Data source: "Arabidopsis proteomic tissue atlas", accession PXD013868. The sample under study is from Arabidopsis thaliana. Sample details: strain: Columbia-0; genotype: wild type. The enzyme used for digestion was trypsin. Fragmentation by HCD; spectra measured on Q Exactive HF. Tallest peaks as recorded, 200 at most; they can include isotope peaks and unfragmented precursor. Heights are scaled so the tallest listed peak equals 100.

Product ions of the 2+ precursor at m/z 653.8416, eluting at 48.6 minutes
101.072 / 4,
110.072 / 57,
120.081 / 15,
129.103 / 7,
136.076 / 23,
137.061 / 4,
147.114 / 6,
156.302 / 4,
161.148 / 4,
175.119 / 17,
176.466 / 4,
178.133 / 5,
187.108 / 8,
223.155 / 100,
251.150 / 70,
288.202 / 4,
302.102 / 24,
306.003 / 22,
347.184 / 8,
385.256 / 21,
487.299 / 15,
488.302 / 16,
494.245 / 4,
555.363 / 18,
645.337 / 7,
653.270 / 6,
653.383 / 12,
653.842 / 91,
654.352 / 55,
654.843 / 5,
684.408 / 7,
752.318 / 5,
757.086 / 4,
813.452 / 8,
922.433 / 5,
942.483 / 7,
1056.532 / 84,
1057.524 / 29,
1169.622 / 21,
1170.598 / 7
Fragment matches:
y1	175.12
y2	288.20
y3	385.26
y5	555.36
y6	684.41
y7	813.45
y8	942.48
y9	1056.53
y10	1169.62
b2	251.15
b4	494.25
b6	752.32
b8	922.43
b3-H2O	347.18
a2	223.16
p-NH3^2	645.34
p^2	653.84
imm. H	110.07
Putative peptide: HINEEEGIPLR
Confidence: 0.99
Elemental formula: C56H91N17O19 | Theoretical neutral mass: 1305.6677 Da | Error: +0.7 ppm | Bond coverage: 9 of 10 | Species: Arabidopsis thaliana | Neutral mass: 1305.669 Da | Residues the ladder does not order: G7-I8